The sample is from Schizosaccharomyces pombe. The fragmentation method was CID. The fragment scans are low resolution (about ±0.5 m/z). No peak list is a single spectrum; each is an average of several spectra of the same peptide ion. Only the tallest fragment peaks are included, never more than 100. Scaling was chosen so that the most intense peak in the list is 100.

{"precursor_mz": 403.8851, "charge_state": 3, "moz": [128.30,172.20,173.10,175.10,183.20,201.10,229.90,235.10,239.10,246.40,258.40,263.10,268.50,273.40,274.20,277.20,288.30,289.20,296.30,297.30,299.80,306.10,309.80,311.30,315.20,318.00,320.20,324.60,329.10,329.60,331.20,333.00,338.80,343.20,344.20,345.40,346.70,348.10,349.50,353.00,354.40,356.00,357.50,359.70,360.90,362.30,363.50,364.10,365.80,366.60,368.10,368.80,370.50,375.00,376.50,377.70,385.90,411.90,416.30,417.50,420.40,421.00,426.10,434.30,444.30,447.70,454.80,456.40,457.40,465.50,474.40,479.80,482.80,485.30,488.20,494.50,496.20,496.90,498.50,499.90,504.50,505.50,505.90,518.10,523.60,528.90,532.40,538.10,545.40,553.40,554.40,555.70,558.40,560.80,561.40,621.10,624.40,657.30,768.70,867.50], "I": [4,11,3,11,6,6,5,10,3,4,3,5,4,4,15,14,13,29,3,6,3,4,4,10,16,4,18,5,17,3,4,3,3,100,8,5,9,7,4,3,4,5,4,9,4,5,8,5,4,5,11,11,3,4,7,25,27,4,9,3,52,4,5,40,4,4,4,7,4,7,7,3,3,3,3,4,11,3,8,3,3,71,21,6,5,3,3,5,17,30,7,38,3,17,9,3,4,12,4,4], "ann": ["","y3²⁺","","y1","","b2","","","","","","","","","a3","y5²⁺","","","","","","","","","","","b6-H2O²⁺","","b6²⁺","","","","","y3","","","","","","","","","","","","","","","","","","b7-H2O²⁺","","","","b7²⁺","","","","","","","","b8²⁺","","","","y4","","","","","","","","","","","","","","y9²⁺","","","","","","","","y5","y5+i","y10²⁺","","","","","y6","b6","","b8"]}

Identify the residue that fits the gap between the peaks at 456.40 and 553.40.
The separation is 97.00, consistent with proline (P) at residue mass 97.05.

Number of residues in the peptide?
Peptide length = 11 residues.

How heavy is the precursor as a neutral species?
Mass (neutral) 1208.633 Da, computed as (m/z − 1.00728) × 3.

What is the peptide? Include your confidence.
- VTTHM[+15.9949]APIPAR (high)

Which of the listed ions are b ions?
b2, b6, b7 and b8.